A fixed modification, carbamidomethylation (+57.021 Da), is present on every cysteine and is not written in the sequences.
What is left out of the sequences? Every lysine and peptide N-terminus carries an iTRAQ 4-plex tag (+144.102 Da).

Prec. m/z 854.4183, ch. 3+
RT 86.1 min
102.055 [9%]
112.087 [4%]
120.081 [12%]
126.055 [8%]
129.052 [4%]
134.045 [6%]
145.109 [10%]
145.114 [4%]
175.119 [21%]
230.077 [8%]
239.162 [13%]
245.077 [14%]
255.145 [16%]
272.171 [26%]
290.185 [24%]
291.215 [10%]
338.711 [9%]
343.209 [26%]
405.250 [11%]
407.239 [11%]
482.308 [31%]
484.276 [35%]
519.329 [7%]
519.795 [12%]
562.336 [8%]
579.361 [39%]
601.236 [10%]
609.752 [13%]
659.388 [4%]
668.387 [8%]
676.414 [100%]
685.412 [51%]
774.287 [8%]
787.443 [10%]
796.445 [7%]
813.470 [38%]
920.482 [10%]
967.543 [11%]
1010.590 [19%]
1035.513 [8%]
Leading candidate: IVRGDQPGASGDNDDDEPPPLPR
Conf.: very high, 99%
Alternative assignments: none in contention
Modified residues: only the fixed ones | Chemical formula: C104[13C]3H169N32[15N]O40 | Precursor error: +2.2 ppm | Matched intensity: 83% | Bonds covered: 11 of 22 | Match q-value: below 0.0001 | Taxon: Mus musculus
Fragment annotation: y1 at 175.119 | y2 at 272.171 | y4 at 482.308 | y5 at 579.361 | y5 2+ at 290.185 | y6 at 676.414 | y6 2+ at 338.711 | y8 at 920.482 | y9 at 1035.513 | b5 at 685.412 | b5 2+ at 343.209 | b6 at 813.470 | b6 2+ at 407.239 | b8 at 967.543 | b8 2+ at 484.276 | b9 2+ at 519.795 | y2-NH3 at 255.145 | y5-NH3 at 562.336 | y6-NH3 at 659.388 | y7-H2O at 787.443 | b5-NH3 at 668.387 | b6-NH3 at 796.445 | internal DN at 230.077 | internal DE at 245.077 | internal PPPL at 405.250 | E immonium at 102.055 | R-NH3 immonium at 112.087 | intact tag at 145.109

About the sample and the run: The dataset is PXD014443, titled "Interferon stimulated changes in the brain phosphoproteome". This one is from Mus musculus. Urea/thiourea lysis, reduction/alkylation, trypsin digestion, 4-plex iTRAQ labelling, phosphopeptide enrichment into single, multi and non-phosphorylated pools, offline HILIC fractionation (10 fractions), DDA on Q Exactive Plus. Proteolytic enzyme: trypsin.